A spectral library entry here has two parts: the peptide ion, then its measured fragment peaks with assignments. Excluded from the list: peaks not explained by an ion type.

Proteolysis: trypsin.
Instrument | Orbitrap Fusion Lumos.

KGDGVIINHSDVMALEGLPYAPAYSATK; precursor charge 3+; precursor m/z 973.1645
• 159.077;5 [internal-SA]
• 169.097;8 [b2-NH3]
• 171.112;3 [internal-GL]
• 186.125;3 [b2]
• 203.086;4 [internal-MA]
• 233.129;12 [internal-PY-CO]
• 252.107;5 [internal-NH]
• 261.123;15 [internal-PY]
• 301.152;9 [b3]
• 319.196;4 [y3]
• 332.161;18 [internal-PYA]
• 341.148;8 [b4-NH3]
• 406.230;7 [y4]
• 419.195;6 [internal-PAYS]
• 457.240;6 [b5]
• 490.231;4 [internal-PAYSA]
• 551.286;5 [y5-H2O]
• 559.784;7 [b11-H2O 2+]
• 569.292;14 [y5]
• 591.282;4 [internal-PAYSAT]
• 609.317;7 [b12-H2O 2+]
• 663.316;7 [internal-PYAPAY]
• 684.343;2 [y13 2+]
• 737.385;63 [y7]
• 797.458;6 [b8]
• 808.423;23 [y8]
• 971.472;7 [y9]
• 1050.522;6 [y10-H2O]
• 1068.543;51 [y10]
• 1119.553;23 [b11-NH3]
• 1136.583;100 [b11]
• 1235.640;55 [b12]
• 1366.674;16 [b13]
• 1437.727;48 [b14]
Estimated confidence: high

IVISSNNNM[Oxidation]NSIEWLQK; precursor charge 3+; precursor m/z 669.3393
• 159.092;16 [immonium W]
• 173.129;8 [internal-IS-CO]
• 183.113;4 [internal-IS-H2O]
• 185.165;100 [a2]
• 201.123;10 [internal-IS]
• 202.082;5 [internal-SN]
• 213.160;65 [b2]
• 215.139;10 [internal-IE-CO]
• 225.123;8 [internal-IE-H2O]
• 229.094;4 [internal-NN]
• 242.150;13 [internal-LQ]
• 243.133;4 [internal-IE]
• 257.160;16 [y2-H2O]
• 258.145;36 [y2-NH3]
• 262.086;4 [internal-NM[Oxidation]]
• 275.172;25 [y2]
• 288.132;4 [internal-EW-CO]
• 316.130;7 [internal-EW]
• 326.244;6 [b3]
• 388.256;31 [y3]
• 411.204;6 [internal-IEW-H2O]
• 413.277;5 [b4]
• 428.228;6 [internal-WLQ]
• 429.215;12 [internal-IEW]
• 444.206;6 [internal-NSIE]
• 516.243;7 [internal-SIEW]
• 557.304;6 [y4-NH3]
• 574.334;48 [y4]
• 685.362;5 [y5-H2O]
• 686.353;6 [y5-NH3]
• 703.377;62 [y5]
• 816.460;33 [y6]
• 842.438;5 [b8]
• 903.492;22 [y7]
• 1000.504;13 [y8-NH3]
• 1017.531;24 [y8]
• 1164.568;5 [y9]
• 1278.604;5 [y10]
Estimated confidence: high

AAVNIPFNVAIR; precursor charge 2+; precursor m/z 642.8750
• 115.085;2 [a2]
• 120.080;3 [immonium F]
• 143.081;4 [b2]
• 158.092;1 [y1-NH3]
• 171.113;1 [internal-AV]
• 175.119;6 [y1]
• 183.149;2 [internal-IP-CO]
• 200.139;4 [internal-NI-CO]
• 211.144;2 [internal-IP]
• 214.118;12 [internal-VN]
• 228.133;3 [internal-NI]
• 242.150;6 [b3]
• 285.156;4 [internal-AVN]
• 288.206;1 [y2]
• 328.197;2 [a4]
• 356.192;8 [b4]
• 359.170;4 [internal-PFN]
• 408.739;2 [y7 2+]
• 424.256;2 [internal-VNIP]
• 441.282;2 [y4-NH3]
• 452.251;1 [b5-NH3]
• 458.241;2 [internal-PFNV]
• 469.278;4 [b5]
• 719.420;3 [y6]
• 816.472;100 [y7]
• 929.556;8 [y8]
• 1026.574;2 [y9-NH3]
• 1043.599;13 [y9]
Estimated confidence: high